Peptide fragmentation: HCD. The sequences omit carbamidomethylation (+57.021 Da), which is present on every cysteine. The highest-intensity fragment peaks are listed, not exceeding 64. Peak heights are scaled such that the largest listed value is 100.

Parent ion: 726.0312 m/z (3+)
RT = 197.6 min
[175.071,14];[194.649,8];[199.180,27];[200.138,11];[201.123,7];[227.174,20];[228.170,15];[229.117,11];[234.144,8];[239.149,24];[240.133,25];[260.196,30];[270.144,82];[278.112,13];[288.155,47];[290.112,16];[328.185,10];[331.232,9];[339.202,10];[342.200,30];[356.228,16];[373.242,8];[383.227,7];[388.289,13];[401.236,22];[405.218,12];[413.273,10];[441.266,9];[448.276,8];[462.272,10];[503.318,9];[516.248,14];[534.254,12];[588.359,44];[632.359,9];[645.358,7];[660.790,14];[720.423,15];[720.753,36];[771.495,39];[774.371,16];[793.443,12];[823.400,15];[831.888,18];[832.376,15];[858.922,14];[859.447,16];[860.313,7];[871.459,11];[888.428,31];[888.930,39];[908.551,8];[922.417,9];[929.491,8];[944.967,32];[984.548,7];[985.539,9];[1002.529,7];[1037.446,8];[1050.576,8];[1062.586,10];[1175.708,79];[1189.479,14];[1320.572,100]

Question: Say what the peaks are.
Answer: y2 +KL 260.196, y3 +A 331.232, y4 +M 462.272, y8 922.417, y9 +D 1037.446, y11 +PW 1320.572, y11++ 660.790, y13++ +VK 774.371, y14++ +D 831.888, y15++ +L 888.428, y16++ +L 944.967, b2 +SS 175.071, b3 +I 288.155, b4 +L 401.236, b3-H2O 270.144, b4-H2O 383.227, a4 373.242, internal-LDV 328.185, internal-LLD 342.200, internal-LLDV 441.266, y15++ isotope 888.930

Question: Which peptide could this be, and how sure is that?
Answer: SSILLDVKPWDDETDMAKL, confident, 99%
Probable second peptide in the scan: QKVTGLDFIPGLHPILTLSK (3+, m/z 726.43): y2 234.144, b3 356.228, y4 448.276, y7 771.495, y8 908.551, y11 1175.708